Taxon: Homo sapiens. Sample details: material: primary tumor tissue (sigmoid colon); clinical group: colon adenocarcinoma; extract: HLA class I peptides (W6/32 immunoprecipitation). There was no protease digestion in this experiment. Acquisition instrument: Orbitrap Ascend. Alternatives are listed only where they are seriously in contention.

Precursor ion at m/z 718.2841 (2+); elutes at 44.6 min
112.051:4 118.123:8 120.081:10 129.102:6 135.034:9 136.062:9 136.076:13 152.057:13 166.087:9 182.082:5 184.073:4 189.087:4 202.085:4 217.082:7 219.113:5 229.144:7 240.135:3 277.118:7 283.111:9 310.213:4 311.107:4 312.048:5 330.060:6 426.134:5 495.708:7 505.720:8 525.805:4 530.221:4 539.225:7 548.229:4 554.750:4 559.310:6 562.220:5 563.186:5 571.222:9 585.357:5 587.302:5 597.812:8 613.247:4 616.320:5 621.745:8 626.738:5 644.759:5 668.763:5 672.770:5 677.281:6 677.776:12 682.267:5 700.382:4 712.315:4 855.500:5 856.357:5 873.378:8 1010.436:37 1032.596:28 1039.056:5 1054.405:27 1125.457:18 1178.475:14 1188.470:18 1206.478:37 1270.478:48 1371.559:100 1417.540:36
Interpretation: M[Oxidation]YDHRYGDSEF (confidence 99%)
Formula: C62H82N16O22S | Precursor error: +1.8 ppm | Share of listed intensity explained: 39% | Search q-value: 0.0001 | Organism: Homo sapiens | Precursor neutral mass: 1434.554 Da | Stretches of unproven order: R5-D8
Ion assignments:
immonium F 120.08
immonium Y 136.08
y1 166.09
y2-H2O 277.12
a2 283.11
b2 311.11
b3 426.13
y8++ 505.72
b9-H2O++ 562.22
b4 563.19
b9++ 571.22
b10-H2O++ 626.74
y10++ 644.76
y7-NH3 856.36
y7 873.38
y8 1010.44
b8 1054.41
y9 1125.46
b10-CH4SO 1206.48
b10 1270.48